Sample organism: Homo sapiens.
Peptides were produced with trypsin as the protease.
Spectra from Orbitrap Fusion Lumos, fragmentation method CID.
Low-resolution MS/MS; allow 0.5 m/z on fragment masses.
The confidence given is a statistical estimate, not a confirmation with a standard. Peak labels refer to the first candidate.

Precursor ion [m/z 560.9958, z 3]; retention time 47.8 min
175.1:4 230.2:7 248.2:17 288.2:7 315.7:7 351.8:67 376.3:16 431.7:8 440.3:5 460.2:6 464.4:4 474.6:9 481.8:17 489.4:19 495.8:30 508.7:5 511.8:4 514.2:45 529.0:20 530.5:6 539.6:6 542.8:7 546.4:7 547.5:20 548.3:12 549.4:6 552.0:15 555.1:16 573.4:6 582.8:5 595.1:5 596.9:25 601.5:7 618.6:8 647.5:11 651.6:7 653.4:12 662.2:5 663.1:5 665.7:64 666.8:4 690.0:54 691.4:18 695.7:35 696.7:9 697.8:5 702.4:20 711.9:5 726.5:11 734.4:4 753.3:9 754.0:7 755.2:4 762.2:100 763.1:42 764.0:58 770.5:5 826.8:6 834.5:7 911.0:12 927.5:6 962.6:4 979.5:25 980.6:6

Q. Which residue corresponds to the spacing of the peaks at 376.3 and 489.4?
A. Observed difference: 113.1. Matching residue: leucine or isoleucine (L/I). Residue mass: 113.1.

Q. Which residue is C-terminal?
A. It is lysine (K).

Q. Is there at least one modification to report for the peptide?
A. Modified: yes (a TMT 6/10/11-plex tag on the N-terminus, a TMT 6/10/11-plex tag on K1, carbamidomethylation on C3 and a TMT 6/10/11-plex tag on K8).

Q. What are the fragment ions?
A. y1 +K[TMT6plex] at 376.3, y2 +L at 489.4, y4 +MA at 691.4, y6 +C[Carbamidomethyl]Q at 979.5, b2 +[TMT6plex]-K[TMT6plex]D at 702.4, b2^2+ at 351.8, b4^2+ +C[Carbamidomethyl]Q at 495.8, b6^2+ +MA at 596.9, b7^2+ +L at 653.4, a3 at 834.5, precursor-H2O^3+ at 555.1, y6 13C at 980.6

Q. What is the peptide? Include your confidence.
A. [TMT6plex]-K[TMT6plex]DC[Carbamidomethyl]QMALK[TMT6plex]
Reliability: 99%

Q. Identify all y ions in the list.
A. y1, y2, y4 and y6.